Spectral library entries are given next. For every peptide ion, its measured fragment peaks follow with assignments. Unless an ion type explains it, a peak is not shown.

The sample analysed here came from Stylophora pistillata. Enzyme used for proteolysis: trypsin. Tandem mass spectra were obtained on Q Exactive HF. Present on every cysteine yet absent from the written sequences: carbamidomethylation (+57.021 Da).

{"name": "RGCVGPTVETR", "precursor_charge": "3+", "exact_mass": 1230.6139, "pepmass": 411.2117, "msms": [[175.119, 31, "y(1)"], [187.584, 12, "b(3)++"], [214.130, 11, "b(2)"], [276.166, 46, "y(2)"], [346.165, 17, "a(3)"], [374.160, 68, "b(3)"], [405.209, 51, "y(3)"], [445.231, 26, "a(4)"], [473.228, 24, "b(4)"], [502.255, 18, "a(5)"], [504.277, 51, "y(4)"], [530.250, 100, "b(5)"], [587.315, 25, "y(5)-H2O"], [605.325, 45, "y(5)"], [684.368, 28, "y(6)-H2O"], [702.378, 48, "y(6)"], [710.339, 13, "b(7)-H2O"], [741.387, 14, "y(7)-H2O"], [759.399, 14, "y(7)"]]}
Posterior probability: 99%

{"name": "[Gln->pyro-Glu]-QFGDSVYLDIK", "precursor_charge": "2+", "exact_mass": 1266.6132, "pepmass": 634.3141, "msms": [[120.081, 33, "F immonium"], [130.086, 12, "y(1)-NH3"], [136.076, 12, "Y immonium"], [147.113, 30, "y(1)"], [231.113, 40, "a(2)"], [259.107, 55, "b(2)"], [260.197, 78, "y(2)"], [375.223, 42, "y(3)"], [392.181, 38, "internal YLD"], [431.156, 15, "b(4)"], [488.308, 29, "y(4)"], [500.176, 30, "b(5)-H2O"], [518.189, 14, "b(5)"], [651.370, 100, "y(5)"], [750.439, 15, "y(6)"], [837.472, 16, "y(7)"]]}
Posterior probability: 99%

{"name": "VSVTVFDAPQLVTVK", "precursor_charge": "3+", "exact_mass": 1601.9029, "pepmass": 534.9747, "msms": [[120.081, 86, "F immonium"], [129.102, 100, "y(1)-H2O"], [130.086, 17, "y(1)-NH3"], [147.113, 38, "y(1)"], [187.108, 16, "b(2)"], [215.139, 23, "y(4)-NH3++"], [347.228, 15, "y(3)"], [369.213, 31, "b(4)-H2O"], [387.223, 15, "b(4)"], [392.749, 46, "y(7)++"], [559.381, 24, "y(5)"], [687.439, 17, "y(6)"], [784.491, 55, "y(7)"]]}
Posterior probability: 99%